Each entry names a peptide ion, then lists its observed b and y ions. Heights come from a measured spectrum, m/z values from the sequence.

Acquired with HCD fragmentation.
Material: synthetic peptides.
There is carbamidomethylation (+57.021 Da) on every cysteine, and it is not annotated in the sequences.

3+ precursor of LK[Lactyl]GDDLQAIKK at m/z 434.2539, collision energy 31
147.113, 44% <y1>
157.607, 1% <b2^2>
194.650, 1% <y3^2>
230.168, 7% <y4^2>
243.632, 1% <b4^2>
275.208, 54% <y2>
294.197, 4% <y5^2>
301.145, 3% <b5^2>
314.207, 61% <b2>
350.739, 15% <y6^2>
357.687, 5% <b6^2>
371.229, 9% <b3>
388.292, 20% <y3>
408.253, 8% <y7^2>
421.716, 3% <b7^2>
459.329, 75% <y4>
465.766, 6% <y8^2>
486.256, 19% <b4>
494.277, 48% <y9^2>
577.824, 1% <b10^2>
587.388, 31% <y5>
594.335, 39% <y10^2>
601.283, 100% <b5>
700.472, 7% <y6>
714.367, 12% <b6>
815.499, 6% <y7>
842.425, 2% <b7>
913.463, 3% <b8>
930.525, 2% <y8>
987.547, 8% <y9>
1026.547, 1% <b9>

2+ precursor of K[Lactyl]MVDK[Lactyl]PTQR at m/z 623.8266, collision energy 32
175.119, 44% <y1>
303.178, 6% <y2>
332.164, 52% <b2>
351.201, 4% <y5^2>
404.225, 1% <y3>
431.232, 37% <b3>
501.278, 57% <y4>
546.259, 10% <b4>
701.394, 51% <y5>
746.375, 3% <b5>
816.421, 66% <y6>
915.489, 100% <y7>
1046.530, 40% <y8>

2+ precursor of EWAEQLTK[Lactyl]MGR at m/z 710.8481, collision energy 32
175.119, 21% <y1>
232.140, 22% <y2>
316.129, 19% <b2>
363.181, 30% <y3>
387.166, 14% <b3>
389.218, 5% <y6^2>
453.247, 4% <y7^2>
563.297, 24% <y4>
595.282, 3% <b9^2>
644.267, 1% <b5>
646.327, 6% <y10^2>
664.345, 100% <y5>
757.352, 15% <b6>
777.429, 48% <y6>
905.487, 49% <y7>
1034.530, 58% <y8>
1105.567, 73% <y9>
1246.577, 1% <b10>

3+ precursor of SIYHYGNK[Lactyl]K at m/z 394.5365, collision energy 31
147.113, 15% <y1>
201.123, 16% <b2>
251.126, 3% <b4^2>
347.229, 10% <y2>
409.711, 99% <y6^2>
418.190, 1% <b7^2>
461.272, 5% <y3>
491.243, 93% <y7^2>
518.248, 1% <b8^2>
518.293, 36% <y4>
547.785, 9% <y8^2>
681.357, 100% <y5>
721.330, 1% <b6>
818.416, 10% <y6>
835.373, 3% <b7>
981.479, 1% <y7>

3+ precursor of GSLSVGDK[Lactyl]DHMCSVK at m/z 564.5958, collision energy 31
145.061, 34% <b2>
147.113, 100% <y1>
246.181, 15% <y2>
258.145, 12% <b3>
333.213, 10% <y3>
345.177, 5% <b4>
624.284, 1% <y5>
624.771, 6% <y10^2>
674.305, 1% <y11^2>
717.821, 1% <y12^2>
1248.535, 6% <y10>
1347.603, 1% <y11>